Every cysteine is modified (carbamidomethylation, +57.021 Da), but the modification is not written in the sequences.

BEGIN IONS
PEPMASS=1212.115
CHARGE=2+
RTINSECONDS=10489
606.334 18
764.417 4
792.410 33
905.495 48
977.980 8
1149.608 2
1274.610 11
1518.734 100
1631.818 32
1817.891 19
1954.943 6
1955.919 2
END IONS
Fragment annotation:
y11 1274.61
y13 1518.73
y14 1631.82
y15 1817.89
y16 1954.94
y16 2+ 977.98
b6 606.33
b7 792.41
b8 905.50
b10 1149.61
a7 764.42
Proposed sequence: IGQAVHWLPFPTTCNTPTQVR
Confidence: good
Elemental formula: C109H167N31O30S
Monoisotopic mass: 2422.2216 Da
Backbone bonds with an ion: 5 of 20
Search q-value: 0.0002
Organism: Pseudomonas putida

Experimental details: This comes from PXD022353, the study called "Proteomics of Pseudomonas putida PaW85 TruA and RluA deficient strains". Organism of origin: Pseudomonas putida KT2440. The sample: strain: PaW85 (KT2440 isogenic); material: whole cells; genotype: rluA deletion; medium: M9 glucose + casamino acids; time: mid-log phase. Digest: trypsin. Data acquired on LTQ Orbitrap XL.